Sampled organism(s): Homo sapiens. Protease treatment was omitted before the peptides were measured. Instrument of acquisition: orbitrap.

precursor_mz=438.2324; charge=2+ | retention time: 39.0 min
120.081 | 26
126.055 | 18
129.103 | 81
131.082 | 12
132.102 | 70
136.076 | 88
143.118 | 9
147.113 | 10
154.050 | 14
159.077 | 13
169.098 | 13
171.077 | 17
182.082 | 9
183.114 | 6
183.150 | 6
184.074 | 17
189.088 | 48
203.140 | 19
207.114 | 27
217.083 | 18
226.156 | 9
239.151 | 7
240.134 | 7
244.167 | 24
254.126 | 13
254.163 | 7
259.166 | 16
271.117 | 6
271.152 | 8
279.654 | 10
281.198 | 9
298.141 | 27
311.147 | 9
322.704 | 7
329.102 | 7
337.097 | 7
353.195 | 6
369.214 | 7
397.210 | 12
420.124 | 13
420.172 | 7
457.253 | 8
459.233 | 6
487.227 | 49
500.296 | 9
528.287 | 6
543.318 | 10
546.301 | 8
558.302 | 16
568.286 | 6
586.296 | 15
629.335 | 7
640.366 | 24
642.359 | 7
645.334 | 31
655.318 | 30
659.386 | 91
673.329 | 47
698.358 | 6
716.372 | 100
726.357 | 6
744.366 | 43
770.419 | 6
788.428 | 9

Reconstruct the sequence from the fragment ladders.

The neutral mass calculated from the precursor m/z 438.2324 and charge 2+ is 874.450 Da.

y series, reading in from the C-terminus, initial value water plus a proton (19.018):
y1 132.102: +113.084 = L/I
y2 203.140: +71.038 = A
y 659.386: +456.246 = an unread stretch
y 788.428: +129.042 = E
Going from the last y ion to the whole peptide (MH+): 87.03 = S

The b series is read from the N-terminus and starts from a proton (1.007):
b2 217.083: +216.076 = a gap that fits C + L/I, or D + T, or E + S (order open)
b4 487.227: +270.144 = a gap that fits N + R (order open)
b5 586.296: +99.069 = V
b6 673.329: +87.033 = S
b7 744.366: +71.037 = A
Last b ion to MH+ minus water: 113.08 = L/I

Reading, N- to C-terminus: SE<gap 270.144>VSAL (unresolved stretches are given as masses). Any L could be I.

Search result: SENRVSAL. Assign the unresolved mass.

NR weighs 270.144, for the gap of 270.144.
Peptide mass: 874.451 Da (calculated).

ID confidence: very strong, 99%
Peak assignments: y1 (132.10), a2 (189.09), y2 (203.14), b2 (217.08), internal NRVS (457.25), a4 (459.23), b4 (487.23), a5 (558.30), b5-18 (568.29), b5 (586.30), y6-17 (642.36), a6 (645.33), b6-18 (655.32), y6 (659.39), b6 (673.33), a7 (716.37), b7-18 (726.36), b7 (744.37), y7-18 (770.42), y7 (788.43)